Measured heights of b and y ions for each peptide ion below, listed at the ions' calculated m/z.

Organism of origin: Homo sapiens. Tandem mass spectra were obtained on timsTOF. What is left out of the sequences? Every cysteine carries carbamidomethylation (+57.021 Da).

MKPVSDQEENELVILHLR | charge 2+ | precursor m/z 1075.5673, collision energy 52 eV
425.262 100 y3
538.346 92 y4
651.430 58 y5
658.323 15 b6
750.498 60 y6
992.625 28 y8

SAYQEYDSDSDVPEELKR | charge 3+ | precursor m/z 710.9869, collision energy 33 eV
322.140 76 b3
386.222 100 y6^2
435.756 51 y7^2
579.241 96 b5
637.815 54 y11^2
674.383 58 y5
771.436 53 y6
841.381 56 y14^2
857.331 72 b7
905.411 62 y15^2
986.942 83 y16^2
1072.563 58 y9
1261.449 41 b11

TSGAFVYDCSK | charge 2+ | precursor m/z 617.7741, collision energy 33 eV
317.146 89 b4
394.175 62 y3
464.214 33 b5
509.202 46 y4
563.282 73 b6
672.266 100 y5
771.334 67 y6
918.403 71 y7
989.440 44 y8
1046.461 41 y9
1088.435 18 b10
1133.493 28 y10

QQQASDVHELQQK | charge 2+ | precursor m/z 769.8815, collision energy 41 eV
257.124 85 b2
275.171 64 y2
385.183 47 b3
403.230 48 y3
456.220 38 b4
516.314 100 y4
645.357 69 y5
782.416 38 y6
881.484 42 y7
894.406 18 b8
996.511 54 y8
1023.449 50 b9
1083.543 53 y9
1136.533 18 b10
1154.580 65 y10
1264.592 27 b11
1282.639 45 y11
1392.650 70 b12
1410.697 34 y12

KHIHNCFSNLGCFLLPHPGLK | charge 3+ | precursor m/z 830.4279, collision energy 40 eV
260.197 14 y2
317.218 28 y3
379.245 37 b3
414.271 47 y4
511.313 62 y9^2
512.743 45 b8^2
516.304 25 b4
551.330 20 y5
569.764 38 b9^2
619.839 29 y11^2
626.306 53 b10^2
648.383 100 y6
654.817 90 b11^2
734.832 17 b12^2
761.467 28 y7
776.919 65 y14^2
808.366 63 b13^2
864.909 47 b14^2
874.551 56 y8
921.451 40 b15^2
937.446 15 b7
987.490 41 y17^2
1021.619 14 y9
1024.478 5 b8
1115.543 23 b19^2
1238.671 26 y11
1251.605 26 b10
1308.627 40 b11
1351.755 25 y12

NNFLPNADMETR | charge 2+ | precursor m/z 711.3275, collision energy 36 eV
229.093 31 b2
376.162 99 b3
405.209 34 y3
489.246 42 b4
536.250 45 y4
651.277 17 y5
722.314 31 y6
771.378 15 b7
836.357 19 y7
933.409 100 y8
1046.494 35 y9
1193.562 9 y10

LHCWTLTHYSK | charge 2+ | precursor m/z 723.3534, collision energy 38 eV
234.145 33 y2
251.150 79 b2
397.208 99 y3
411.181 78 b3
597.260 62 b4
635.315 62 y5
748.399 46 y6
811.392 100 b6
849.446 28 y7
912.440 37 b7
1035.526 61 y8
1195.556 12 y9

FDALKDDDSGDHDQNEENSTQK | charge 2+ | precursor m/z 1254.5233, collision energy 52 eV
463.251 72 y4
577.294 59 y5
690.346 45 b6
706.337 34 y6
805.373 100 b7
920.400 60 b8
949.422 57 y8
1077.481 84 y9

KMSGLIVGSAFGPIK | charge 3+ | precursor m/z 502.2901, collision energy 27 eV
517.280 49 b5
561.340 39 y5
630.364 76 b6
632.377 48 y6
776.430 100 y8
873.486 18 b9
875.499 34 y9

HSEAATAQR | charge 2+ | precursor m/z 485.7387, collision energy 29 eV
225.098 32 b2
425.178 42 b4
475.262 100 y4
546.299 44 y5
597.263 49 b6
617.337 51 y6
746.379 61 y7
833.411 95 y8

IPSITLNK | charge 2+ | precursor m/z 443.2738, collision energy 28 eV
374.240 72 y3
411.260 100 b4
475.287 56 y4
512.308 47 b5
588.372 42 y5
675.404 86 y6
772.456 93 y7

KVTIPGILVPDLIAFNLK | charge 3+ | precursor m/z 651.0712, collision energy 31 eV
355.234 96 b7^2
442.302 47 b4
515.800 91 y9^2
521.308 42 y4
592.345 53 y5
596.377 51 b6
705.429 54 y6
709.461 41 b7
818.513 81 y7
822.545 32 b8
921.613 100 b9
933.540 58 y8
1030.593 41 y9

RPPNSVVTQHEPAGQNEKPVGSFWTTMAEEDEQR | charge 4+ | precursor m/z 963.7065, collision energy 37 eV
547.247 100 y4
623.320 96 b11^2
676.290 45 y5
750.426 24 b7
805.332 62 y6
876.369 20 y7
1007.410 58 y8
1108.458 61 y9

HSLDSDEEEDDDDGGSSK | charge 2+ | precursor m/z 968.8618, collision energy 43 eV
338.182 36 b3
435.220 15 y5
453.209 26 b4
665.274 100 y7
784.311 39 b7
895.328 58 y9
913.353 39 b8
1024.370 24 y10
1153.413 44 y11
1282.455 38 y12
1397.482 9 y13